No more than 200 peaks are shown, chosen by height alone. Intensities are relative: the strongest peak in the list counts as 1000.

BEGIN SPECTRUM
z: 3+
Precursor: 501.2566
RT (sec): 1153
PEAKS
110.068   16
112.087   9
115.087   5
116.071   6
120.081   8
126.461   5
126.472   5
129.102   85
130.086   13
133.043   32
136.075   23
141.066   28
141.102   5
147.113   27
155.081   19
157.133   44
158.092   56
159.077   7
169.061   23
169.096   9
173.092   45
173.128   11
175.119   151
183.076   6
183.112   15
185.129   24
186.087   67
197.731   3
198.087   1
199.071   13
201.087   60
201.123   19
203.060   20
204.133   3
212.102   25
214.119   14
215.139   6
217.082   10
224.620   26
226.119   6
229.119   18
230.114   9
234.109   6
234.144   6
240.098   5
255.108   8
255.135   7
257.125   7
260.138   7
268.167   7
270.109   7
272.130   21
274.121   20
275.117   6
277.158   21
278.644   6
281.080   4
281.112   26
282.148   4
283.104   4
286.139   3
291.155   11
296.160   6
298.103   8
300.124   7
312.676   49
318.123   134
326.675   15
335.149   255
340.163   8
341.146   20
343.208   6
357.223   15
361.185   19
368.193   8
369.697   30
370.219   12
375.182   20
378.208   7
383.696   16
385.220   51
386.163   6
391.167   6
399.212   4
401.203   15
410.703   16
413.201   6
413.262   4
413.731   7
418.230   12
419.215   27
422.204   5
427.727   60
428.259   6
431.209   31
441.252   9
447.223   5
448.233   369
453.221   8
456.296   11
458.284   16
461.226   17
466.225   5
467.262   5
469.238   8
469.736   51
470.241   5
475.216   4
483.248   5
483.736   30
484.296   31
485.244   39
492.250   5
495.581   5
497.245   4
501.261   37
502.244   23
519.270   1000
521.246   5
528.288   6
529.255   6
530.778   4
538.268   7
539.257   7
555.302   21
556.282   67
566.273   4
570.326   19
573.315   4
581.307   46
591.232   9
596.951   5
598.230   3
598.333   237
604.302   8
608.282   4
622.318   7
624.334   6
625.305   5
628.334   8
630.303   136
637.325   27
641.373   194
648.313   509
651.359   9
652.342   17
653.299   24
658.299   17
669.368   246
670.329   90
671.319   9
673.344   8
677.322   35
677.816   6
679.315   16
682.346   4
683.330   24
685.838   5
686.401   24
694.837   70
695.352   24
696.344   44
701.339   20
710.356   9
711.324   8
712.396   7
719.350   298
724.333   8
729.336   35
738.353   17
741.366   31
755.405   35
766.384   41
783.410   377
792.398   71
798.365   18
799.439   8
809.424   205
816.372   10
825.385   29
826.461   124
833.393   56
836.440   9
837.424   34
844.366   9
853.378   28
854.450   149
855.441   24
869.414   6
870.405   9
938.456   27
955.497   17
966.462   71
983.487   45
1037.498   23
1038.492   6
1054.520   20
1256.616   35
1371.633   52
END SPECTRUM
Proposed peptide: IDRVNANAEAIC(+57.02)R, 99%
Modified residues: carbamidomethylation on C12
Elemental formula: C60H104N22O21S
Calculated monoisotopic mass: 1500.7467 Da
Explained intensity: 71%
Bonds covered: 11 of 12
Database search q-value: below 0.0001
Source protein: cystathionine gamma-synthase (SMACR_08318, A0A8S8ZR56)
Species: Sordaria macrospora
Matched peaks:
175.119  y1
335.149  y2
448.233  y3
224.620  y3 2+
519.270  y4
260.138  y4 2+
648.313  y5
719.350  y6
833.393  y7
637.325  y11 2+
694.837  y12 2+
229.119  b2
385.220  b3
598.333  b5
669.368  b6
783.410  b7
854.450  b8
427.727  b8 2+
983.487  b9
492.250  b9 2+
1054.520  b10
158.092  y1-NH3
318.123  y2-NH3
431.209  y3-NH3
501.261  y4-H2O
630.303  y5-H2O
701.339  y6-H2O
816.372  y7-NH3
1256.616  y11-NH3
1371.633  y12-NH3
685.838  y12-H2O 2+
368.193  b3-NH3
467.262  b4-NH3
581.307  b5-NH3
291.155  b5-NH3 2+
651.359  b6-H2O
652.342  b6-NH3
326.675  b6-NH3 2+
766.384  b7-NH3
383.696  b7-NH3 2+
836.440  b8-H2O
837.424  b8-NH3
419.215  b8-NH3 2+
966.462  b9-NH3
483.248  b9-H2O 2+
483.736  b9-NH3 2+
1037.498  b10-NH3
201.123  a2
357.223  a3
641.373  a6
955.497  a9
495.581  prec-NH3 3+
157.133  internal-AI-CO
173.092  internal-AE-CO
183.076  internal-AE-H2O
185.129  internal-AI
186.087  internal-NA
201.087  internal-AE
214.119  internal-VN
257.125  internal-ANA
274.121  internal-IC(+57.02)
370.219  internal-RVN
485.244  internal-DRVN
112.087  immonium R-NH3
133.043  immonium C(cam)

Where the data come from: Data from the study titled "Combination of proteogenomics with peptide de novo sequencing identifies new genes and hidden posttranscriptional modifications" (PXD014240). This one is from Sordaria macrospora. Recorded for this sample: strain: R19027 (wild type); genotype: wild type; genome: PRJNA391581; material: mycelium; time: 7 days; medium: BMM liquid medium; method: trypsin digestion, pH 8. The digestion used trypsin.